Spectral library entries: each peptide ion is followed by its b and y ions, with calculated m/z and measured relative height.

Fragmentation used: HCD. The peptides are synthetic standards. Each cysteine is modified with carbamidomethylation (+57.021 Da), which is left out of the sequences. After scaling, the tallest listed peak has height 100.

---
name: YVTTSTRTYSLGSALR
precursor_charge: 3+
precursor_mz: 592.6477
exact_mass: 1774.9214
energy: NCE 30
moz: [263.139, 364.187, 503.294, 612.838, 656.354, 703.410, 706.878, 757.402, 806.936]
i: [11, 1, 5, 3, 8, 2, 13, 100, 8]
ion: ["b2", "b3", "y5", "y11 2+", "y12 2+", "y7", "y13 2+", "y14 2+", "y15 2+"]

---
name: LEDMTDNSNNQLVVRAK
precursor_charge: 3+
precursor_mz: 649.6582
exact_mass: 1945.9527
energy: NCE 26
moz: [243.134, 358.161, 374.251, 473.319, 564.828, 572.388, 621.849, 679.363, 685.472, 729.887, 795.407, 852.920, 917.442, 927.573]
i: [30, 15, 4, 4, 2, 5, 8, 12, 4, 35, 18, 100, 24, 2]
ion: ["b2", "b3", "y3", "y4", "y10 2+", "y5", "y11 2+", "y12 2+", "y6", "y13 2+", "y14 2+", "y15 2+", "y16 2+", "y8"]

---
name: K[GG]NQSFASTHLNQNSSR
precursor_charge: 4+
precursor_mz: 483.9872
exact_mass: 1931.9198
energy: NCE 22
moz: [179.098, 243.127, 262.151, 286.643, 349.183, 357.188, 360.177, 395.696, 405.534, 448.221, 454.557, 463.226, 478.239, 485.247, 490.908, 526.254, 528.763, 564.268, 572.279, 591.284, 607.797, 671.829, 681.331, 705.327, 719.347, 724.847, 735.858, 818.411]
i: [1, 4, 3, 6, 6, 6, 2, 2, 3, 1, 5, 6, 9, 11, 1, 3, 9, 4, 66, 3, 100, 3, 54, 4, 10, 28, 4, 2]
ion: ["b2 2+", "b3 2+", "y2", "b4 2+", "y3", "b2", "b5 2+", "b6 2+", "y11 3+", "b11 3+", "y12 3+", "y4", "y8 2+", "b3", "b12 3+", "y14 3+", "y9 2+", "y15 3+", "b4", "y5", "y11 2+", "b11 2+", "y12 2+", "y6", "b5", "y13 2+", "b12 2+", "y7"]

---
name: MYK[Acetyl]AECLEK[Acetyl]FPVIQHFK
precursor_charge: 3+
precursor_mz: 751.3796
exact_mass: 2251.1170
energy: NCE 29
moz: [147.113, 294.181, 295.111, 431.240, 434.756, 465.217, 508.290, 536.254, 559.299, 593.343, 619.283, 665.296, 672.383, 771.451, 794.421, 825.327, 847.420, 858.943, 868.504, 894.461, 938.411, 979.514, 1015.572, 1067.454, 1185.678, 1237.559, 1314.720]
i: [4, 6, 5, 14, 26, 25, 9, 6, 9, 1, 1, 7, 19, 8, 3, 9, 1, 3, 100, 9, 10, 9, 26, 14, 12, 4, 6]
ion: ["y1", "y2", "b2", "y3", "y7 2+", "b3", "y8 2+", "b4", "y4", "y9 2+", "b9 2+", "b5", "y5", "y6", "y12 2+", "b6", "b13 2+", "y13 2+", "y7", "y14 2+", "b7", "y15 2+", "y8", "b8", "y9", "b9", "y10"]